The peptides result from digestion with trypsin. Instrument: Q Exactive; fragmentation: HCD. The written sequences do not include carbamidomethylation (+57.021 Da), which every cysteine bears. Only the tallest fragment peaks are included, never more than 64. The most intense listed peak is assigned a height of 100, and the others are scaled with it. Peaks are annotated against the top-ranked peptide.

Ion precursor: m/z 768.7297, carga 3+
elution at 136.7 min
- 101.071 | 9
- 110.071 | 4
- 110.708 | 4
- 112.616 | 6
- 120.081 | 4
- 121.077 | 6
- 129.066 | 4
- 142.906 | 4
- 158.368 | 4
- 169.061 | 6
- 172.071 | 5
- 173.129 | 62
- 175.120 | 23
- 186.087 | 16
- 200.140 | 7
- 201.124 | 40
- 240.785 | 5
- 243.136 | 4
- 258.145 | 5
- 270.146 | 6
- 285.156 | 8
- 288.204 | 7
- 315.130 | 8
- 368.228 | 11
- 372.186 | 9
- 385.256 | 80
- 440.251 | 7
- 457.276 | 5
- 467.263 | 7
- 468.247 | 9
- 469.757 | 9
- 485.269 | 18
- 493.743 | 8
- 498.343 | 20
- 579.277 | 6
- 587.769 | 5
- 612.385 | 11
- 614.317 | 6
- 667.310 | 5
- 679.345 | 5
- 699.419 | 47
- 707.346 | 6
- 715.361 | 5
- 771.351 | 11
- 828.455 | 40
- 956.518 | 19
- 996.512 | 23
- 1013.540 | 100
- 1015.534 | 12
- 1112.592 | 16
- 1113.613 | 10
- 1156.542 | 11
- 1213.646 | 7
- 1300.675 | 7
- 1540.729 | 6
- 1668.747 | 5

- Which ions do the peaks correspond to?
  101.071 (immonium Q) | 172.071 (internal GN) | 173.129 (a2) | 175.120 (y1) | 186.087 (internal GQ) | 201.124 (b2) | 243.136 (internal IE) | 258.145 (b3) | 285.156 (internal LGN) | 288.204 (y2) | 315.130 (internal GQE) | 368.228 (y3-NH3) | 372.186 (b4) | 385.256 (y3) | 457.276 (a5) | 467.263 (b5-H2O) | 468.247 (b5-NH3) | 469.757 (y8-H2O++) | 485.269 (b5) | 498.343 (y4) | 612.385 (y5) | 614.317 (b6) | 699.419 (y6) | 715.361 (b7) | 828.455 (y7) | 956.518 (y8) | 996.512 (y9-NH3) | 1013.540 (y9) | 1112.592 (y10) | 1213.646 (y11) | 1300.675 (y12)

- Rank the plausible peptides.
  {"SLGNIETTSTSTVGQESNLPLR": "near certain"}

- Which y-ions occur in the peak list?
  y1, y2, y3, y4, y5, y6, y7, y8, y9, y10, y11 and y12.